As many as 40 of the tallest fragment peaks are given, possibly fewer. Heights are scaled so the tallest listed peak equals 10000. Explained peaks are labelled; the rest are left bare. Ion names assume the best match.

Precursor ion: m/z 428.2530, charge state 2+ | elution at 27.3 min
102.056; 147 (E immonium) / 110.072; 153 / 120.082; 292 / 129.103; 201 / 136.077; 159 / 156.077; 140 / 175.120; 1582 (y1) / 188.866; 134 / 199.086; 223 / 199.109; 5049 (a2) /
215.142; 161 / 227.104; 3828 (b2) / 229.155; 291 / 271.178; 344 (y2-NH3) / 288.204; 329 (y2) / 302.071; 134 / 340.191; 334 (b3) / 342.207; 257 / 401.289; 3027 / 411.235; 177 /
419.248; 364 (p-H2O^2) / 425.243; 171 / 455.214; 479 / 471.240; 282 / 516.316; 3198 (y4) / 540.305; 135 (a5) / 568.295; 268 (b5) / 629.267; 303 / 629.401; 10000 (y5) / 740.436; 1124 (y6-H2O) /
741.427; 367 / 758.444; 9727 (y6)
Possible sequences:
* PELVEIR 98%
Modified residues: none
Molecular formula: C38H66N10O12
Calculated mass: 854.4862 Da
Share of listed intensity explained: 84%
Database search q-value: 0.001
Residues the ladder does not order: V4-E5

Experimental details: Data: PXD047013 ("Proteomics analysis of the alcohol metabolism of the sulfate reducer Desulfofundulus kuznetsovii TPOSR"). Organism: Desulfofundulus sp. TPOSR. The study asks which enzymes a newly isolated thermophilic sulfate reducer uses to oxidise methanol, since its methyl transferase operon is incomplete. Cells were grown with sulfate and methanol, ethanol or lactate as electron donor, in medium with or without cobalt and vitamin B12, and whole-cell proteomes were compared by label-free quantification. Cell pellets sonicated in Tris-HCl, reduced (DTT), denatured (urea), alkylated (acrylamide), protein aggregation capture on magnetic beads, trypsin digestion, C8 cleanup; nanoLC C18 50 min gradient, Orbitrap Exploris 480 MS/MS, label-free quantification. Sample details: strain: TPOSR (DSM 110707); genome: GCF_011393055.1; material: cells; treatment: methanol (20 mM) as electron donor; time: mid-exponential phase. Proteolytic enzyme: trypsin. Instrument: Orbitrap Exploris 480; fragmentation: HCD.